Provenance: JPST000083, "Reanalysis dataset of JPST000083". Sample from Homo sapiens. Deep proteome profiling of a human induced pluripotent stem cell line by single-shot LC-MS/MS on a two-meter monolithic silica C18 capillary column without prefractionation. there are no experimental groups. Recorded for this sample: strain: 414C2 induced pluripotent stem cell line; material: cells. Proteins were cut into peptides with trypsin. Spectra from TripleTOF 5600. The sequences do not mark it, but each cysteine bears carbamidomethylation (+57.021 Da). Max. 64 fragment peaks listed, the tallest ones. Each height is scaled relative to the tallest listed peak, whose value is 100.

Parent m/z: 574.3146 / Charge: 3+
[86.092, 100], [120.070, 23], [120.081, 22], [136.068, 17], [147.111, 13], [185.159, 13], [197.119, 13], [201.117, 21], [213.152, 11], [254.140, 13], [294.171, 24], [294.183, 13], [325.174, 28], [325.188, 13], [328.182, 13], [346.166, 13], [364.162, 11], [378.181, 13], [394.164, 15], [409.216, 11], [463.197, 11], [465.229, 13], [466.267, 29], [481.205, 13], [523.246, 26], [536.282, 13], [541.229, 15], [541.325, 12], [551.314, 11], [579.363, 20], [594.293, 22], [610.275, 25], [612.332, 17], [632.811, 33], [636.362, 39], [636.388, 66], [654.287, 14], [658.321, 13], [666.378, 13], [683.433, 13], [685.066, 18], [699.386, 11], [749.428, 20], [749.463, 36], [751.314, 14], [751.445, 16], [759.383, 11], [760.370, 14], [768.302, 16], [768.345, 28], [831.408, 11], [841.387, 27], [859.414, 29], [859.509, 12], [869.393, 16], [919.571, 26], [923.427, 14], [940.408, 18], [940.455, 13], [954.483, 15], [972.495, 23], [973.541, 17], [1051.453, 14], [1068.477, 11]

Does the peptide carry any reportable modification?
None.

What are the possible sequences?
VLDLGCGSGLLGITAFK
Probability: 99%

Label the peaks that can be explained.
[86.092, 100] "none", [120.070, 23] "none", [120.081, 22] "immonium F", [136.068, 17] "none", [147.111, 13] "y1", [185.159, 13] "none", [197.119, 13] "none", [201.117, 21] "none", [213.152, 11] "none", [254.140, 13] "none", [294.171, 24] "none", [294.183, 13] "y2", [325.174, 28] "none", [325.188, 13] "none", [328.182, 13] "b3", [346.166, 13] "none", [364.162, 11] "none", [378.181, 13] "none", [394.164, 15] "none", [409.216, 11] "none", [463.197, 11] "none", [465.229, 13] "none", [466.267, 29] "y4", [481.205, 13] "none", [523.246, 26] "none", [536.282, 13] "none", [541.229, 15] "none", [541.325, 12] "none", [551.314, 11] "none", [579.363, 20] "y5", [594.293, 22] "none", [610.275, 25] "none", [612.332, 17] "y12(2+)", [632.811, 33] "none", [636.362, 39] "y6", [636.388, 66] "none", [654.287, 14] "none", [658.321, 13] "b6", [666.378, 13] "none", [683.433, 13] "none", [685.066, 18] "none", [699.386, 11] "none", [749.428, 20] "none", [749.463, 36] "y7", [751.314, 14] "none", [751.445, 16] "none", [759.383, 11] "none", [760.370, 14] "none", [768.302, 16] "none", [768.345, 28] "none", [831.408, 11] "a9", [841.387, 27] "b9-18", [859.414, 29] "b9", [859.509, 12] "none", [869.393, 16] "none", [919.571, 26] "y9", [923.427, 14] "none", [940.408, 18] "none", [940.455, 13] "none", [954.483, 15] "b10-18", [972.495, 23] "b10", [973.541, 17] "none", [1051.453, 14] "none", [1068.477, 11] "none"

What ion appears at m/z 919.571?
m/z: 919.571 | Ion: y9 | Description: the last 9 residues (GLLGITAFK), charge 1+